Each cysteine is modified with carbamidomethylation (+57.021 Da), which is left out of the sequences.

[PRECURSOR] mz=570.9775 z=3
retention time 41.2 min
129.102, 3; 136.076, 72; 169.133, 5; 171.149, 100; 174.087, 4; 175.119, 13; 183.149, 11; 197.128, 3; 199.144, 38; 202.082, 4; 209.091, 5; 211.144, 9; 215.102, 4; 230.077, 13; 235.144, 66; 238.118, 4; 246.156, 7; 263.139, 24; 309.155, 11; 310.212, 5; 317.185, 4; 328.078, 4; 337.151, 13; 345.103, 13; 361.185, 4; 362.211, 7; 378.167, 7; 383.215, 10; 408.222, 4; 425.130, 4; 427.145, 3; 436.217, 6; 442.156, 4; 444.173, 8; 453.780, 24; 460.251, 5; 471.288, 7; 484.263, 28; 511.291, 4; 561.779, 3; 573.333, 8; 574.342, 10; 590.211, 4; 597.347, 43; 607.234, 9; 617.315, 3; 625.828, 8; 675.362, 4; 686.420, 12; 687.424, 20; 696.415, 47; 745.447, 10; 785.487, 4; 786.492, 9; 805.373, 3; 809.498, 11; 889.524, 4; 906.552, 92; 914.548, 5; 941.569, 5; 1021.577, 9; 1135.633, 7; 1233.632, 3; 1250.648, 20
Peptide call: VVYVDNDPIVLTHAR
Probability: 0.99
Calculated monoisotopic mass: 1709.9101 Da
Error: +0.4 ppm
Bond coverage: 12 of 14
Protein's organism: Frankia alni
Residues whose order the peaks leave open: D5-N6
Labelled peaks: 136.076 Y immonium, 171.149 a2+, 175.119 y1+, 183.149 int(PI-CO), 199.144 b2+, 202.082 int(DN-CO), 211.144 int(PI), 215.102 int(VD), 230.077 int(DN), 235.144 int(VY-CO), 246.156 y2+, 263.139 int(VY), 310.212 int(PIV), 345.103 int(DND), 362.211 b3+, 378.167 int(YVD), 383.215 y3+, 442.156 int(DNDP), 444.173 int(VDND), 453.780 y8++, 484.263 y4+, 511.291 y9++, 597.347 y5+, 617.315 y11-NH3++, 625.828 y11++, 675.362 y12++, 696.415 y6+, 805.373 b7+, 809.498 y7+, 889.524 y8-NH3+, 906.552 y8+, 1021.577 y9+, 1233.632 y11-NH3+, 1250.648 y11+
Further peaks fit a co-eluting peptide: EPGAVILVGER/2 at m/z 570.32, with 361.185 y3+, 460.251 y4+, 573.333 y5+, 686.420 y6+, 785.487 y7+

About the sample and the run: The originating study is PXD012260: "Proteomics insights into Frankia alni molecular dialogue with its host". Sampled organism(s): Frankia alni ACN14a. Experimental condition: strain: ACN14a. The protease here was trypsin. The mass spectrometer was Q Exactive.